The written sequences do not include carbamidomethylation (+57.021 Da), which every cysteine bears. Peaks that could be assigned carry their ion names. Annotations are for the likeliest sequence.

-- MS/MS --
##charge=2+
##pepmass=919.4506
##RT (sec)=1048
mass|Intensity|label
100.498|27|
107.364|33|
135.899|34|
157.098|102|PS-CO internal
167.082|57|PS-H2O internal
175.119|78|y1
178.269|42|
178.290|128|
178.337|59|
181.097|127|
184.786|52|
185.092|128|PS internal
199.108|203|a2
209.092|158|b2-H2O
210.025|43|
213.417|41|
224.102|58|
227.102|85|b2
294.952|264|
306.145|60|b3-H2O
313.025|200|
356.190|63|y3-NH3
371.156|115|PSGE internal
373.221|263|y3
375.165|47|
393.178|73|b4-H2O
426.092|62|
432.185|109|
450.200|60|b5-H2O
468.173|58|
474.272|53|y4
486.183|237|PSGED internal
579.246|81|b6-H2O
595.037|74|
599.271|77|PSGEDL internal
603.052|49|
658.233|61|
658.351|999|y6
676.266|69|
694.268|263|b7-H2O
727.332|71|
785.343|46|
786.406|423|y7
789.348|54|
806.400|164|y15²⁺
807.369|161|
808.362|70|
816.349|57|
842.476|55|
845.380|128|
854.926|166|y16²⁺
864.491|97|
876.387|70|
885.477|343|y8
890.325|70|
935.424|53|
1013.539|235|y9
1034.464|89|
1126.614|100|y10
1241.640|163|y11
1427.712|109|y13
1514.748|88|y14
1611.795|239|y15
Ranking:
- EPPSGEDLQVQPSTPTR (0.99)
Elemental formula: C77H124N22O30
Calculated monoisotopic mass: 1836.8854 Da
Precursor error: +0.7 ppm
Explained intensity: 66%
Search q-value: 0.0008

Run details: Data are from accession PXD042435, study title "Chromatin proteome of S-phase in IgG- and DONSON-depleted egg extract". Species: Xenopus laevis. Recorded for this sample: material: egg extract replicating chromatin; fraction: band 02. Protease: trypsin. Spectra were acquired on Orbitrap Fusion Lumos.